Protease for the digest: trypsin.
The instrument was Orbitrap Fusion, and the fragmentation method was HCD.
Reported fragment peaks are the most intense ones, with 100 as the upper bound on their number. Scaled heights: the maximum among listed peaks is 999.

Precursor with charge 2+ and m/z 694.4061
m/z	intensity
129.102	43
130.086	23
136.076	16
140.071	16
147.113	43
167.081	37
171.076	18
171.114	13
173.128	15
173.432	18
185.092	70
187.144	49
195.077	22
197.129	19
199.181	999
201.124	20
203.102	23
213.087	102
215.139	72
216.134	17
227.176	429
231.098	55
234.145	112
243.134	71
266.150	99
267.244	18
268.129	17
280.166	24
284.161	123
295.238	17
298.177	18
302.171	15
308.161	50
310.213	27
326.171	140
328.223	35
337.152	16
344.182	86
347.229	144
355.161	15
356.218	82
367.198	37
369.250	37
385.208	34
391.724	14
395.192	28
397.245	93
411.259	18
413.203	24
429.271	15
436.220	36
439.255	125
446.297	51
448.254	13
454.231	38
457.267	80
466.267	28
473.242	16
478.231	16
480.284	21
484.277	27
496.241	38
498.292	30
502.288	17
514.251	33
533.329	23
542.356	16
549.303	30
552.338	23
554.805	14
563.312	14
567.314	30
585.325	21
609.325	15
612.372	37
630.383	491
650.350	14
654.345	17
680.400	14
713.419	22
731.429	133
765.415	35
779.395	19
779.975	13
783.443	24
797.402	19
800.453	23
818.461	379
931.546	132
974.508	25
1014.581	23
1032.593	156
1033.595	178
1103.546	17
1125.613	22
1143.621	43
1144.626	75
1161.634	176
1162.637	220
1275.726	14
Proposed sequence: LIETLSTPSVLSK, very high, 99%
Chemical formula: C62H110N14O21; Theoretical neutral mass: 1386.7970 Da; Intensity explained: 82%; Backbone bonds with an ion: 11 of 12; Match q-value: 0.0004; Residues the ladder does not order: none
Peak assignments:
m/z 129.102: y1-18
m/z 130.086: y1-17
m/z 147.113: y1
m/z 167.081: internal PS-18
m/z 173.128: internal LS-28
m/z 185.092: internal PS
m/z 187.144: internal TL-28
m/z 197.129: internal TL-18
m/z 199.181: a2
m/z 201.124: internal LS
m/z 203.102: internal ET-28
m/z 213.087: internal ET-18
m/z 215.139: internal TL
m/z 216.134: y2-18
m/z 227.176: b2
m/z 231.098: internal ET
m/z 234.145: y2
m/z 243.134: internal IE
m/z 266.150: internal PSV-18
m/z 284.161: internal PSV
m/z 302.171: internal TLS
m/z 326.171: internal IET-18
m/z 328.223: a3
m/z 344.182: internal IET
m/z 347.229: y3
m/z 356.218: b3
m/z 385.208: internal TPSV
m/z 397.245: internal PSVL
m/z 429.271: y4-17
m/z 439.255: b4-18
m/z 446.297: y4
m/z 457.267: b4
m/z 484.277: internal PSVLS
m/z 533.329: y5
m/z 552.338: b5-18
m/z 612.372: y6-18
m/z 630.383: y6
m/z 713.419: y7-18
m/z 731.429: y7
m/z 800.453: y8-18
m/z 818.461: y8
m/z 931.546: y9
m/z 1014.581: y10-18
m/z 1032.593: y10
m/z 1033.595: y10 isotope
m/z 1143.621: y11-18
m/z 1161.634: y11
m/z 1162.637: y11 isotope